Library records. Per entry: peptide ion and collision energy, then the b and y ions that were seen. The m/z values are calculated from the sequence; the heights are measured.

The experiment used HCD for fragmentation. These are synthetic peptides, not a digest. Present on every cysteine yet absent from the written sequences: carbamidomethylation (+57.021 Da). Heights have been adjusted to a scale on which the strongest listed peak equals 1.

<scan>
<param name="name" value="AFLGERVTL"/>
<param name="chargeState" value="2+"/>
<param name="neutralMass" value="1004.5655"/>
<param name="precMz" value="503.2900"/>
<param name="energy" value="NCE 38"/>
<mass_to_charge>132.102 219.113 233.150 488.319 617.362 674.383 787.467 934.536</mass_to_charge>
<i>0.037 0.250 0.016 0.074 0.059 1.000 0.746 0.030</i>
<label>"y1" "b2" "y2" "y4" "y5" "y6" "y7" "y8"</label>
</scan>

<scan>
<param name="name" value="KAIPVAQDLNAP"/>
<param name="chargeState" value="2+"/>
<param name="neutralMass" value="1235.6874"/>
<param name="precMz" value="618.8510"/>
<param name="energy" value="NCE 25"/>
<mass_to_charge>116.071 187.108 200.139 301.151 313.223 412.237 468.779 509.345 525.801 561.319 580.382 708.440 823.467 924.479 936.551 1050.594 1121.631</mass_to_charge>
<i>1.000 0.384 0.033 0.093 0.648 0.043 0.059 0.160 0.281 0.830 0.111 0.095 0.127 0.144 0.140 0.271 0.667</i>
<label>"y1" "y2" "b2" "y3" "b3" "b8 2+" "b9 2+" "b5" "b10 2+" "b11 2+" "b6" "b7" "b8" "y9" "b9" "b10" "b11"</label>
</scan>

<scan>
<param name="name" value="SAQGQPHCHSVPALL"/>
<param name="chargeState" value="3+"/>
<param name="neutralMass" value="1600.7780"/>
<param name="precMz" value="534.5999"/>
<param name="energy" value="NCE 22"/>
<mass_to_charge>132.102 159.076 245.186 287.135 413.276 472.215 545.728 565.792 595.262 643.788 658.332 679.307 722.362 735.849 757.880 1189.517</mass_to_charge>
<i>0.358 0.060 0.094 0.016 0.079 0.018 0.022 0.015 0.241 0.048 0.071 1.000 0.172 0.794 0.004 0.074</i>
<label>"y1" "b2" "y2" "b3" "y4" "b5" "b10 2+" "y10 2+" "b11 2+" "b12 2+" "y12 2+" "b13 2+" "y13 2+" "b14 2+" "y14 2+" "b11"</label>
</scan>

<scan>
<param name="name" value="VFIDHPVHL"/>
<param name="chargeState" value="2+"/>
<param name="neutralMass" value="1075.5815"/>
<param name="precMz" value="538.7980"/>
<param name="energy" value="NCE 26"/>
<mass_to_charge>132.102 247.144 269.161 301.674 359.188 360.228 415.730 465.282 473.251 475.255 489.264 602.341 612.314 717.368 808.435 830.452 945.494 977.520</mass_to_charge>
<i>0.088 0.711 0.271 0.043 0.041 0.055 0.520 0.360 0.479 0.067 0.821 0.357 0.175 0.603 0.171 1.000 0.071 0.190</i>
<label>"y1" "b2" "y2" "y5 2+" "y6 2+" "b3" "y7 2+" "y4" "b8 2+" "b4" "y8 2+" "y5" "b5" "y6" "b7" "y7" "b8" "y8"</label>
</scan>